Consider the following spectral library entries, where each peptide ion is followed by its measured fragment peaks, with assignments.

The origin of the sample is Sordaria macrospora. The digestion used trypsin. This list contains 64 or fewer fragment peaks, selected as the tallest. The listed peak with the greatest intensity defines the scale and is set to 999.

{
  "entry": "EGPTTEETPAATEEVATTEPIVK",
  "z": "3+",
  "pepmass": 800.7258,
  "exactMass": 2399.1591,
  "masses": [169.0949,171.1126,183.1486,185.0912,201.0868,203.1019,211.1439,213.0869,231.0967,240.1334,241.0801,246.1808,249.1584,259.0947,284.1956,310.2117,323.1707,341.1809,349.1495,360.1395,367.1611,388.1174,411.1877,432.1873,450.1976,452.2125,456.3169,468.2082,470.2196,497.2828,567.3470,579.2413,585.3584,599.2632,615.2624,686.4115,687.4044,700.3107,726.2871,744.3004,787.4540,809.3256,827.3414,833.3553,840.4740,845.3539,858.4925,939.5448,957.5599,995.4171,1013.4410,1061.4608,1066.4609,1072.4744,1084.4774,1086.5907,1096.5455,1167.5233,1168.5033,1185.5144,1190.5178,1219.5334,1443.6144,1600.8644],
  "heights": [45,89,60,56,81,68,106,64,156,56,69,154,75,106,82,80,102,53,77,170,79,62,59,138,119,56,734,80,42,95,80,80,144,153,46,251,74,96,60,115,795,105,290,129,104,319,999,90,210,52,197,72,64,47,284,166,174,106,74,97,71,92,220,65],
  "ann": ["int. PA","int. VA","int. PI-CO","int. TT-H2O","","int. TT","int. PI","int. TE-H2O","int. TE","int. PAA","","y2","","","","int. PIV","","int. TPAA","","int. TEE","b4-H2O","","","","","","y4","b5-H2O","","","y5-H2O","","y5","int. PAATEE","b6","y6","","","b7-H2O","b7","y7","","b8-H2O","","y8-H2O","b8","y8","y9-H2O","y9","b10-H2O","b10","","b11-H2O","","b11","y10","","b12-H2O","","b12","","","b14",""]
}
Estimated confidence: 99%

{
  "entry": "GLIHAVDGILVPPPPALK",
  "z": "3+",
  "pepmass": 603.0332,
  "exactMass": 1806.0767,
  "masses": [126.0539,126.4630,126.4833,129.1023,136.0754,147.1126,159.0916,167.1177,169.1334,173.0559,195.1127,196.3318,197.1288,201.1226,204.1337,233.1640,260.1955,283.6414,301.7884,311.1731,311.6995,329.1109,340.1854,360.2258,379.2337,397.2425,421.2535,428.2855,443.2492,464.2976,476.2859,492.2894,507.3282,525.3408,563.3679,566.2755,573.3378,591.3557,593.3021,605.3314,607.7592,609.3820,622.3910,632.3563,679.3629,706.3885,708.3067,708.4428,719.4446,745.4308,763.4062,805.4425,818.5098,832.4438,848.4935,858.5101,876.4933,942.5528,945.5409,961.5730,989.5765,1016.5387,1088.6211,1089.6577],
  "heights": [30,20,16,78,45,26,43,18,34,19,50,77,25,26,34,59,16,23,22,16,73,22,28,288,51,39,34,66,17,23,26,90,32,378,19,94,28,187,35,24,17,59,353,27,28,97,16,27,999,83,291,17,37,39,223,50,814,31,54,33,427,61,70,21],
  "ann": ["","","","y1-H2O","","y1","","int. PP-CO","int. VP-CO","int. DG","int. PP","","int. VP","","","","y2","","","","y6^2+","","","y7^2+","int. PPAL","","b4","y4","","a5","int. PPPAL","b5","","y5","a6","","int. PPPPAL","b6","","","","","y6","","","b7","","","y7","","b8","","y8","","a9","","b9","","","","b10","","",""]
}
Estimated confidence: 99%